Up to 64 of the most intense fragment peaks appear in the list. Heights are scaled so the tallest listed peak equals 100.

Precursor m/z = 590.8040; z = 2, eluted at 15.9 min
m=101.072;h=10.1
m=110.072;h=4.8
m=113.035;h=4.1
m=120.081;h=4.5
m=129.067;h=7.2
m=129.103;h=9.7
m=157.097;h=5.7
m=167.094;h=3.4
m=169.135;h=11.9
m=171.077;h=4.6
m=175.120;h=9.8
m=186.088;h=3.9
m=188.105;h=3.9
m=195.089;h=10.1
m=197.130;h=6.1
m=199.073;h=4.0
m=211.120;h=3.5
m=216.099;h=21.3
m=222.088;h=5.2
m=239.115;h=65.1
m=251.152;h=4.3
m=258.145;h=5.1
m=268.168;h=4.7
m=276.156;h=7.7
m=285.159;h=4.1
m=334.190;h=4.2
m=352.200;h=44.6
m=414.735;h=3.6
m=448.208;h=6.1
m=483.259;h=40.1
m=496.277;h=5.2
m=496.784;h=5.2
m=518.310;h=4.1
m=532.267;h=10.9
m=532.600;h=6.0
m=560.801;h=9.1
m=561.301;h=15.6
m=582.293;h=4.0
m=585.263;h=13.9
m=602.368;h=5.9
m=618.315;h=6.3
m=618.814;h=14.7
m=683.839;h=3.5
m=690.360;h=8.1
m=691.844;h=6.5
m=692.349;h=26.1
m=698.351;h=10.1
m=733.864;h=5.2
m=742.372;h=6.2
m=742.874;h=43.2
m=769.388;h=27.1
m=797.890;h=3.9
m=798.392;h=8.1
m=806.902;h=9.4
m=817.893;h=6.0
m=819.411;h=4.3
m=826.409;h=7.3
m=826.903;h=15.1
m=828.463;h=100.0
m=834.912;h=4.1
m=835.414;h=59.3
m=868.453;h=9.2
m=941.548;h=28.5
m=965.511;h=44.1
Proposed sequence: TNPVALHGDEK (prob. 0.99)
Monoisotopic mass: 1179.5884 Da; Mass error: +4.3 ppm; Share of listed intensity explained: 26%; Backbone bonds with an ion: 7 of 10; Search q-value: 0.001; Source protein: Ferredoxin-NADP+ reductase (DEACI_2509, A0A8S0VXP4); Position in protein: 339-349; Observed mass: 1179.593 Da
Marked peaks: 110.072 (imm. H), 129.103 (y1-H2O), 188.105 (a2), 199.073 (b2-NH3), 216.099 (b2), 258.145 (y2-H2O), 268.168 (internal PVA), 276.156 (y2), 285.159 (a3), 448.208 (y4), 483.259 (b5), 518.310 (internal PVALH), 582.293 (prec-NH3²⁺), 585.263 (y5), 698.351 (y6), 769.388 (y7), 868.453 (y8), 965.511 (y9)

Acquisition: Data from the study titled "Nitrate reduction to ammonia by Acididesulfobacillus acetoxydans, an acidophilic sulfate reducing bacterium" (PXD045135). This sample is of Acididesulfobacillus acetoxydans origin. Recorded for this sample: strain: DSM 29876; material: cells; medium: anoxic basal medium with glycerol and yeast extract; time: mid-exponential phase; treatment: nitrate as electron acceptor (20 mM nitrate). Proteins were subjected to digestion with trypsin. The peptide ions were fragmented by HCD; the mass spectrometer was Orbitrap Exploris 480.